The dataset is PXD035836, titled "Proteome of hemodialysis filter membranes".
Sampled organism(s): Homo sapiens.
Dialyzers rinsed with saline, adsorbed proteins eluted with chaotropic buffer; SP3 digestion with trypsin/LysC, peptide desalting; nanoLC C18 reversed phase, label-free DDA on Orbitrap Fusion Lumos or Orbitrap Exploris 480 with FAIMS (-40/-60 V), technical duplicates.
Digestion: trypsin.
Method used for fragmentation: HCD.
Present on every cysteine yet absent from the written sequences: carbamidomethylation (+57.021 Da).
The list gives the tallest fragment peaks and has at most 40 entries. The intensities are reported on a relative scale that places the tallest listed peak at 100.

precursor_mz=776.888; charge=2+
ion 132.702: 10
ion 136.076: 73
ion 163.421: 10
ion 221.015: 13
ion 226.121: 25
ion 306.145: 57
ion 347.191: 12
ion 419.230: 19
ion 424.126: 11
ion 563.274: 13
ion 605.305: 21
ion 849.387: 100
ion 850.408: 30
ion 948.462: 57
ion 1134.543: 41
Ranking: {"AAYLWVGTGASEAEK": 0.90}
Share of listed intensity explained: 80%
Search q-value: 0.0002
Species: Homo sapiens
Ions assigned: imm Y at 136.076, b3 at 306.145, y3 at 347.191, b4 at 419.230, y5 at 563.274, b5 at 605.305, y9 at 849.387, y10 at 948.462, y11 at 1134.543